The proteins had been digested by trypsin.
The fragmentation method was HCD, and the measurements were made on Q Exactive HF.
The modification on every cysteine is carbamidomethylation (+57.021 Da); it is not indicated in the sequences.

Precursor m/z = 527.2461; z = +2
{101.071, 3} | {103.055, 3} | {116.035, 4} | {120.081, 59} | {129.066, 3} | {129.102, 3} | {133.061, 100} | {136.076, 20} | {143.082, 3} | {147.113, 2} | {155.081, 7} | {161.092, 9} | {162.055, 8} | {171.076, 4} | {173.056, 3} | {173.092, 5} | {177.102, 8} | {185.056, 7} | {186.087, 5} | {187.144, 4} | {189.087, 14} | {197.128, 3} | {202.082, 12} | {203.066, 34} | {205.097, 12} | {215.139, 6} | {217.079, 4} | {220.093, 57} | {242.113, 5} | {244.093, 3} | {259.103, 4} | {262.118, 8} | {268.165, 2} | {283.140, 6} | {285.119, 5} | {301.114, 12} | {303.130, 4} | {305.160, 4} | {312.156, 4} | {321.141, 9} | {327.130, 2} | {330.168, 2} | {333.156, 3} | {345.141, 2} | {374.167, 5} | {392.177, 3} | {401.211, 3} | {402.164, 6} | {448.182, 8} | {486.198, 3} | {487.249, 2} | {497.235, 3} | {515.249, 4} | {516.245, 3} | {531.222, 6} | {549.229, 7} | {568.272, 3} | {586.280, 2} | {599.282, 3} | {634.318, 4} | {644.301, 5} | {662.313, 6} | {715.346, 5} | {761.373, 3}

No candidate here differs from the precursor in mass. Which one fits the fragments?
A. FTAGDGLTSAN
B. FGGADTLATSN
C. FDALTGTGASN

B, sequence FGGADTLATSN. Per candidate, the matched b and y ions number 4 for A, 10 for B and 2 for C.

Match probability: 99%
Interpreted peaks: 101.071 internal GA-CO, 116.035 y1-NH3, 120.081 imm F, 129.066 internal GA, 133.061 y1, 155.081 internal AT-H2O, 161.092 internal TS-CO, 171.076 internal TS-H2O, 173.092 internal AT, 177.102 a2, 186.087 internal GGA, 187.144 internal TL-CO, 189.087 internal TS, 197.128 internal TL-H2O, 202.082 y2-H2O, 203.066 y2-NH3, 205.097 b2, 215.139 internal TL, 220.093 y2, 244.093 internal GAD, 262.118 b3, 301.114 internal GGAD, 303.130 y3-H2O, 305.160 a4, 312.156 internal DTL-H2O, 321.141 y3, 330.168 internal DTL, 333.156 b4, 345.141 internal GADT, 374.167 y4-H2O, 392.177 y4, 448.182 b5, 487.249 y5-H2O, 531.222 b6-H2O, 549.229 b6, 634.318 a7, 644.301 b7-H2O, 662.313 b7, 715.346 b8-H2O